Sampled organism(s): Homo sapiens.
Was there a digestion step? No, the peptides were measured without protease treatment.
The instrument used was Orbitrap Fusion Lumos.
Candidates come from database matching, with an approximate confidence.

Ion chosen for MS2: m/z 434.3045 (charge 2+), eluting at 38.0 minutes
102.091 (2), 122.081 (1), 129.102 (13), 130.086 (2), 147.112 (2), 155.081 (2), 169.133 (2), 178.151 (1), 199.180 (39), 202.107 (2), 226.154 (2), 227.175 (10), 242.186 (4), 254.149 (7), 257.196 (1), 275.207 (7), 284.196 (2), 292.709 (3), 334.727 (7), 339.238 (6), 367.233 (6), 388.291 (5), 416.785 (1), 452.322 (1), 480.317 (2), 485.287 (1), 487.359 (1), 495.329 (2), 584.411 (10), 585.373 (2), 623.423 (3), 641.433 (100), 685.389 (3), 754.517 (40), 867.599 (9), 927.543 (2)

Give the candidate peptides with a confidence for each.
* LLGPVLKK: high, 99%

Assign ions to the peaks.
147.112 (y1) | 275.207 (y2) | 388.291 (y3) | 487.359 (y4) | 584.411 (y5) | 292.709 (y5++) | 641.433 (y6) | 754.517 (y7) | 227.175 (b2) | 284.196 (b3) | 480.317 (b5) | 129.102 (y1-H2O) | 130.086 (y1-NH3) | 257.196 (y2-H2O) | 199.180 (a2) | 452.322 (a5) | 867.599 (p) | 155.081 (internal-GP) | 242.186 (internal-LK) | 254.149 (internal-GPV) | 367.233 (internal-LGPV)

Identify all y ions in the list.
y1, y2, y3, y4, y5, y6 and y7.